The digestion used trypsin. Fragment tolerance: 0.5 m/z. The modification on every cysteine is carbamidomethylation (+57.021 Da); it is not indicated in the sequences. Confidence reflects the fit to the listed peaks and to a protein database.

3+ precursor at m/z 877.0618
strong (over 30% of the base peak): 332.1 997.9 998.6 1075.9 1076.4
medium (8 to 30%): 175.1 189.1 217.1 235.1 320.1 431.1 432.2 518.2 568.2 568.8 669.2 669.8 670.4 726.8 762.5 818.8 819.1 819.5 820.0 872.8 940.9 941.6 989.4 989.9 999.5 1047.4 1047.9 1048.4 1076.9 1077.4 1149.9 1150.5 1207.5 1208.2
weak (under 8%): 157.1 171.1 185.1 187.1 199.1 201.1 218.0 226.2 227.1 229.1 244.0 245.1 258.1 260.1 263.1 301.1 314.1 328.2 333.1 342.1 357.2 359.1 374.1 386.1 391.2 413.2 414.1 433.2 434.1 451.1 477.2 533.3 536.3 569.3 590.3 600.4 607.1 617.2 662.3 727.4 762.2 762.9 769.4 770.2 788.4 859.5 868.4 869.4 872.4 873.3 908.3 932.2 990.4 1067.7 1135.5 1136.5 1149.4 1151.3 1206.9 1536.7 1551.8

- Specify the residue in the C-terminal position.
  That is arginine (R).

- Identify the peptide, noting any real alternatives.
  SEDFGVNEDLADSDARALYEAGER (prob. 99%)

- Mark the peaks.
  175.1 = y1 | 432.2 = y4 | 908.3 = y8 | 1135.5 = y10 | 568.2 = y10²⁺ | 669.2 = y12²⁺ | 726.8 = y13²⁺ | 762.5 = y14²⁺ | 818.8 = y15²⁺ | 940.9 = y17²⁺ | 997.9 = y18²⁺ | 1047.9 = y19²⁺ | 1076.4 = y20²⁺ | 1149.9 = y21²⁺ | 1207.5 = y22²⁺ | 217.1 = b2 | 332.1 = b3 | 536.3 = b5 | 157.1 = y1-H2O | 199.1 = b2-H2O | 314.1 = b3-H2O | 518.2 = b5-H2O | 617.2 = b6-H2O | 189.1 = a2 | 989.4 = y18-NH3²⁺ or y18-H2O²⁺ | 1136.5 = y10 13C